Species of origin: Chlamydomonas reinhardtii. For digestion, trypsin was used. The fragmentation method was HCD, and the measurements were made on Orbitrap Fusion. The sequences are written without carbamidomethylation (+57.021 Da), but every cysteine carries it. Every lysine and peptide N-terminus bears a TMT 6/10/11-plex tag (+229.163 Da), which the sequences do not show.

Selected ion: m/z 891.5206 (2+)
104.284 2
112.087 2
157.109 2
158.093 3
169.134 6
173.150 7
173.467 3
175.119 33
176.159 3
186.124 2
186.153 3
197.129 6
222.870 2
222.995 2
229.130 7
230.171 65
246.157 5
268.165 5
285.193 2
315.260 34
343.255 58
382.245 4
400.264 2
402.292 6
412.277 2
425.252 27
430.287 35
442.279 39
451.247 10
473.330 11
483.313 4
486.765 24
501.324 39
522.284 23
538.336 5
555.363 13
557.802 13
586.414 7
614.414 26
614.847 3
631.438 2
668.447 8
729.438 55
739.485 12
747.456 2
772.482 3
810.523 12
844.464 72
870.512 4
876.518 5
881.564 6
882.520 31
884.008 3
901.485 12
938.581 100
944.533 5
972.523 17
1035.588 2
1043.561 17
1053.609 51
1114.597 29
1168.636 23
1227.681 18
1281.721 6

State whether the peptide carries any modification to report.
No modification to report.

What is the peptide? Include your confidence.
LSALDDGAAALLPVAR
Reliability: 99%
Close rivals: none

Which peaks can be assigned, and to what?
112.087 (imm(R-NH3)); 157.109 (y1-H2O); 158.093 (y1-NH3); 169.134 (PV-CO internal); 175.119 (y1); 197.129 (PV internal); 229.130 (y2-NH3); 230.171 (whole tag); 246.157 (y2); 268.165 (PVA internal); 315.260 (a1); 343.255 (b1); 402.292 (a2); 412.277 (b2-H2O); 425.252 (y4-NH3); 430.287 (b2); 442.279 (y4); 473.330 (a3); 483.313 (b3-H2O); 501.324 (b3); 538.336 (y5-NH3); 555.363 (y5); 586.414 (a4); 614.414 (b4); 668.447 (y6); 729.438 (b5); 739.485 (y7); 810.523 (y8); 844.464 (b6); 881.564 (y9); 882.520 (precursor-H2O++); 901.485 (b7); 938.581 (y10); 944.533 (a8); 972.523 (b8); 1035.588 (y11-H2O); 1043.561 (b9); 1053.609 (y11); 1114.597 (b10); 1168.636 (y12); 1227.681 (b11); 1281.721 (y13)

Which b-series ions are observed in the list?
b1, b2, b3, b4, b5, b6, b7, b8, b9, b10 and b11.

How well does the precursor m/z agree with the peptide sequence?
m/z (calc) = 891.5198; error = +0.9 ppm.